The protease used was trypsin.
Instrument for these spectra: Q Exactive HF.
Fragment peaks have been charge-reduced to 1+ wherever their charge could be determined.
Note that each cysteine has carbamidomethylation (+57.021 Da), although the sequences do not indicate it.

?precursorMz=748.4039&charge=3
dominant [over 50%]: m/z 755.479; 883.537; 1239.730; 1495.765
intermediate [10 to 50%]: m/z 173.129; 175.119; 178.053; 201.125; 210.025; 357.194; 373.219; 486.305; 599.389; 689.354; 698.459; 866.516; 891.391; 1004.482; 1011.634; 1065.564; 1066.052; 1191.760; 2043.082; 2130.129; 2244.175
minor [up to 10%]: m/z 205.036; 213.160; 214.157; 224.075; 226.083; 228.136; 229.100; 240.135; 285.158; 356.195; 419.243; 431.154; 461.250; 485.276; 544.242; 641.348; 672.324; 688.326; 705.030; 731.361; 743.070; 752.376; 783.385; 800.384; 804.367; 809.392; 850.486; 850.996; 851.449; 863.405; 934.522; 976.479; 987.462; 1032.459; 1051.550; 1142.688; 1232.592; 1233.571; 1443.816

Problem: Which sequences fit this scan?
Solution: ISGGNDKQGFPMKQGVLLPTR
Estimated confidence: 0.99

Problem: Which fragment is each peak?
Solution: 173.129: a2 | 175.119: y1 | 201.125: b2 | 213.160: internal VL | 229.100: internal PM | 240.135: b3-H2O | 285.158: internal QGV | 356.195: y3-NH3 | 357.194: internal PMK | 373.219: y3 | 461.250: internal KQGF | 486.305: y4 | 544.242: b6 | 599.389: y5 | 641.348: internal PMKQGV | 672.324: b7 | 698.459: y6 | 755.479: y7 | 800.384: b8 | 850.486: y15^2 | 866.516: y8-NH3 | 883.537: y8 | 987.462: b10-NH3 | 1004.482: b10 | 1011.634: y9 | 1065.564: y20^2 | 1142.688: y10 | 1232.592: b12 | 1239.730: y11 | 1443.816: y13 | 2043.082: y19 | 2130.129: y20

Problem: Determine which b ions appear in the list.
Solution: b2, b6, b7, b8, b10 and b12.